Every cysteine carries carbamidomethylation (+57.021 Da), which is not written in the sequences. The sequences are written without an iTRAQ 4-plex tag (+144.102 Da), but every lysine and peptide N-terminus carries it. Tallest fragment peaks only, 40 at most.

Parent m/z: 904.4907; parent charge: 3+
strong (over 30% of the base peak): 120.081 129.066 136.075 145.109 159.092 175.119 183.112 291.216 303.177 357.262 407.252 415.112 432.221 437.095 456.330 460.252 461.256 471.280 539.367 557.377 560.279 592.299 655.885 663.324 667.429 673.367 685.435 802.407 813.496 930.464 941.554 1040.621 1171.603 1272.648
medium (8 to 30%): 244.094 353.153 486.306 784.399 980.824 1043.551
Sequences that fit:
1. VLVTQQQVAQAETQLQELQEQR	90%
Modified residues: only the fixed ones
Elemental formula: C112[13C]3H195N34[15N]O40
Calculated monoisotopic mass: 2710.4372 Da
Mass error: +4.8 ppm
Matched intensity: 60%
From protein: E3 ubiquitin-protein ligase TRIM65 (Trim65, Q8BFW4)
Species: Mus musculus
Order taken from the database: V1-L2, A9-E12
Peak annotations:
- 456.33: b3
- 175.12: y1
- 930.46: y7
- 357.26: b2
- 813.50: b6
- 303.18: y2
- 557.38: b4
- 145.11: intact tag
- 539.37: b4-H2O
- 941.55: b7
- 802.41: y6
- 1272.65: y10
- 1040.62: b8
- 673.37: y5
- 560.28: y4
- 685.44: b5
- 432.22: y3
- 667.43: b5-H2O
- 1171.60: y9
- 784.40: y6-H2O
- 1043.55: y8

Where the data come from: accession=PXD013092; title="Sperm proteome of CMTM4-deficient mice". This one is from Mus musculus. Conditions of this sample: material: sperm; itraq mix: Cmtm4 knockout and wild type. The digest was prepared with trypsin. MS instrument: Q Exactive.